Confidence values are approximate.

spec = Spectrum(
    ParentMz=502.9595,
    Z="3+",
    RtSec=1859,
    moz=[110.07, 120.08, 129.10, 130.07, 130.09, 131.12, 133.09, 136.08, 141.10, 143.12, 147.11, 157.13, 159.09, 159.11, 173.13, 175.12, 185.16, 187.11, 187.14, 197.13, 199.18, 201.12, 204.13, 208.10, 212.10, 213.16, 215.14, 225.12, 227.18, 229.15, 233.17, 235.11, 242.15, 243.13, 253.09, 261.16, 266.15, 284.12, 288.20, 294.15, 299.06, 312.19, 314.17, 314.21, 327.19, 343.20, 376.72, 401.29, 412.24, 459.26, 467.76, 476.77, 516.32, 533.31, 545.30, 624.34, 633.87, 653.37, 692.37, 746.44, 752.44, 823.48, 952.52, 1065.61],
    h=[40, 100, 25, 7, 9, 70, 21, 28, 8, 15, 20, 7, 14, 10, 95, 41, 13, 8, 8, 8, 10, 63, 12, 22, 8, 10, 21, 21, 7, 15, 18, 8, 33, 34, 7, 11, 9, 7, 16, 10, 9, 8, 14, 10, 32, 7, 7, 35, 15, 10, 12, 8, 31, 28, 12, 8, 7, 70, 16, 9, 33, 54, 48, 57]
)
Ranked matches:
#1 LQTVLEAVHDLLR (99%)
Formula: C67H115N19O20 | Monoisotopic mass: 1505.8566 Da | Error: +0.1 ppm | Share of listed intensity explained: 61% | Backbone bonds with an ion: 11 of 12 | Protein: Beta-parvin (PARVB, Q9HBI1) | Location: 149-161 | Organism: Homo sapiens | Precursor neutral mass: 1505.857 Da | Residues whose order the peaks leave open: L1-Q2
Peak annotations: 110.07 is immonium H, 173.13 is int. TV-CO, 175.12 is y1, 185.16 is int. VL-CO, 199.18 is int. LL-CO, 201.12 is int. TV, 213.16 is int. VL, 215.14 is int. LE-CO, 225.12 is b2-NH3, 227.18 is int. LL, 242.15 is b2, 243.13 is int. LE, 253.09 is int. HD, 288.20 is y2, 314.17 is int. LEA, 314.21 is int. TVL, 327.19 is y5(2+), 343.20 is b3, 376.72 is y6(2+), 401.29 is y3, 412.24 is y7(2+), 467.76 is y8-H2O(2+), 476.77 is y8(2+), 516.32 is y4, 533.31 is y9(2+), 653.37 is y5, 752.44 is y6, 823.48 is y7, 952.52 is y8, 1065.61 is y9

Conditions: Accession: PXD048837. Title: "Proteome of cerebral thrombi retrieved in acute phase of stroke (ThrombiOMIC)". The sample under study is from Homo sapiens. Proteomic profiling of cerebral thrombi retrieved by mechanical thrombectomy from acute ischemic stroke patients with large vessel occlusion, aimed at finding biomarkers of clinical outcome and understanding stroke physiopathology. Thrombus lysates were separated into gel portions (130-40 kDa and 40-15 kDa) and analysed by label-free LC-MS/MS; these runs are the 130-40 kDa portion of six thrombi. Recorded for this sample: material: cerebral thrombus; clinical group: acute ischemic stroke with large vessel occlusion; treatment: mechanical thrombectomy; extract: gel portion 130-40 kDa, in-gel tryptic digest. Proteins were subjected to digestion with trypsin. Measured on Q Exactive (HCD).